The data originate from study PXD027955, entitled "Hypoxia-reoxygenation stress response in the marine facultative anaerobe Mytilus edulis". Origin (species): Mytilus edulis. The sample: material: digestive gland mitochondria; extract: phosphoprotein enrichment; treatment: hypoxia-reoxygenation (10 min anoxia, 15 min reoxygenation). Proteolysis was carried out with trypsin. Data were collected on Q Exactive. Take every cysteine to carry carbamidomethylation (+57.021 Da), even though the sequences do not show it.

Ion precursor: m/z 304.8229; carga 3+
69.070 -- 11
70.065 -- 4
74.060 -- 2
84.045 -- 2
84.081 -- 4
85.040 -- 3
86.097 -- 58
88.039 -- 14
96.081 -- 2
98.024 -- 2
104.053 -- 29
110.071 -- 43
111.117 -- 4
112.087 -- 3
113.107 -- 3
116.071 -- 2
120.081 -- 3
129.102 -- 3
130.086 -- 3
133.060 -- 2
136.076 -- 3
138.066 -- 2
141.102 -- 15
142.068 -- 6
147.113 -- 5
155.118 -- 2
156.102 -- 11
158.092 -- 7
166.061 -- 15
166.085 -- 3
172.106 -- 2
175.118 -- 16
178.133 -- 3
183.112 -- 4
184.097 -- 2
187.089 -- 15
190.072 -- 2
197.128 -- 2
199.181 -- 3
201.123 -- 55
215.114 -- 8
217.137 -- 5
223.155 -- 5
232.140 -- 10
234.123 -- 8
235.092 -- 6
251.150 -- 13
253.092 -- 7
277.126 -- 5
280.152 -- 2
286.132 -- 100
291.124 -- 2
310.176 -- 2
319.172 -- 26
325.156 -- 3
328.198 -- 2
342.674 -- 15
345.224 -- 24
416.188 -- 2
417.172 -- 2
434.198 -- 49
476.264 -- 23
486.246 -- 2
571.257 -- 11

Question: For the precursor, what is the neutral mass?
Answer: 911.447 Da, calculated as (m/z − 1.00728) × 3.

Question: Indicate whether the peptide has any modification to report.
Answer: No, nothing to report.

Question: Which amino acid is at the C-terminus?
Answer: Arginine, written R.

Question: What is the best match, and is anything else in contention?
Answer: DIIHDSGR [0.99]

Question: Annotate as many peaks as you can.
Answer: y1 175.12 | y2 232.14 | y3 319.17 | y4 434.20 | y5 571.26 | y5^2 286.13 | y6^2 342.67 | y1-NH3 158.09 | y2-NH3 215.11 | y4-H2O 416.19 | y4-NH3 417.17 | y5-H2O^2 277.13 | a1 88.04 | a2 201.12 | IH-CO internal 223.16 | IH internal 251.15 | HD internal 253.09 | imm L/I 86.10 | imm H 110.07 | imm R-NH3 112.09

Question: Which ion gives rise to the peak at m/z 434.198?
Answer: Peak at m/z 434.198, assigned y4: the last 4 residues (DSGR), charge 1+.

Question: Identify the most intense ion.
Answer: You are looking at y5^2 at m/z 286.132, which corresponds to the last 5 residues (HDSGR), charge 2+.